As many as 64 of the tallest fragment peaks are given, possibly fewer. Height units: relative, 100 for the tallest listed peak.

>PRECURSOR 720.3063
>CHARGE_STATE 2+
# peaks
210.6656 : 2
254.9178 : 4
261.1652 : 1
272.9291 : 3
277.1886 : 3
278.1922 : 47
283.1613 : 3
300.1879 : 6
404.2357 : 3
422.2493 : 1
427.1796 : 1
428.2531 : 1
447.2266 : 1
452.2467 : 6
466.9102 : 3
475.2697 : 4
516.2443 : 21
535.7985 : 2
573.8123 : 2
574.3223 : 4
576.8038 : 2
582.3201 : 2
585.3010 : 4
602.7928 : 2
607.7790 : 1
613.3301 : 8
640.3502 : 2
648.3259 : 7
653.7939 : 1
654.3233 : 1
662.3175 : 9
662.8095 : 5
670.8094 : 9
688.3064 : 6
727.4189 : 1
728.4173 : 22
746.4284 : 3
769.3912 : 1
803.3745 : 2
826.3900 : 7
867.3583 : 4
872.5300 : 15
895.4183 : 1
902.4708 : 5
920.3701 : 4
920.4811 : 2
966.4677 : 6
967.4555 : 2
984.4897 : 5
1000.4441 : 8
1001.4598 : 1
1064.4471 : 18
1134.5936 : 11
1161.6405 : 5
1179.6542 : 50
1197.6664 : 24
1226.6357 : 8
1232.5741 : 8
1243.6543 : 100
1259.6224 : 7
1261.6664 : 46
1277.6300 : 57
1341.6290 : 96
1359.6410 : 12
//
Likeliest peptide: HR[Label:13C(6)]M[Oxidation]S[Phospho]PGVAGS[Phospho]PR[Label:13C(6)] (99%)
Precursor error: -0.0 ppm
Matched intensity: 21%
Bonds covered: 5 of 11
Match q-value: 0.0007
Neutral mass: 1438.598 Da
Matched peaks: 261.17: y2-NH3; 278.19: y2; 283.16: b2-NH3; 300.19: b2; 404.24: y4-H3PO4; 427.18: y3-H2O; 447.23: b3; 475.27: y5-H3PO4; 516.24: b4-H3PO4; 602.79: y11-H3PO4 2+; 688.31: precursor-CH4SO 2+; 728.42: y8-H3PO4; 769.39: b7-H3PO4; 826.39: y8; 867.36: b7; 895.42: y9-H3PO4; 1064.45: b10-H3PO4

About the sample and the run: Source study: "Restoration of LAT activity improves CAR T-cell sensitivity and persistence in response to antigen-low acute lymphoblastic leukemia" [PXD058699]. Biological source: Homo sapiens. Peptides were generated by digestion with trypsin. The peptides were measured on Q Exactive HF-X. Fragments with a clear isotope pattern were recalculated as singly charged ions.